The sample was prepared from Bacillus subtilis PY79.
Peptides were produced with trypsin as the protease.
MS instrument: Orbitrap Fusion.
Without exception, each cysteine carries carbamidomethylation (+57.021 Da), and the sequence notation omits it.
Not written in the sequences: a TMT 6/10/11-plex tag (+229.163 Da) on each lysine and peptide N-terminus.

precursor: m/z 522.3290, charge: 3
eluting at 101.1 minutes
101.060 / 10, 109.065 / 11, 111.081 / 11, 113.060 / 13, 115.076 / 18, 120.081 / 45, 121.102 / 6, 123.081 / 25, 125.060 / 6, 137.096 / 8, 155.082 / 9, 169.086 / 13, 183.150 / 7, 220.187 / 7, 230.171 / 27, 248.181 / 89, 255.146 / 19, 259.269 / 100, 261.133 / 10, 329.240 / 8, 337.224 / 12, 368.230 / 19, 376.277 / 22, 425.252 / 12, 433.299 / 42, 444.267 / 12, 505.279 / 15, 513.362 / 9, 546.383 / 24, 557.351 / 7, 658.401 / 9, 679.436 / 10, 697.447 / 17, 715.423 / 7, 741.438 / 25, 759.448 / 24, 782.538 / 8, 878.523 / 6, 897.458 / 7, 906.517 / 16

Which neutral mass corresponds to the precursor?
1563.965 Da [(m/z − 1.00728) × 3].

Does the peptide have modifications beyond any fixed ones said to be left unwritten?
Modifications to report: none.

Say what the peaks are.
120.081	imm. F
433.299	y2
230.171	tag ion
741.438	b5-H2O
546.383	y3
759.448	b5
376.277	y1
906.517	b6
444.267	b2
658.401	b4
329.240	b1
557.351	b3
878.523	a6

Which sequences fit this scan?
1. VDLTTFLLGK: 99%

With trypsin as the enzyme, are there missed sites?
Missed sites: 0.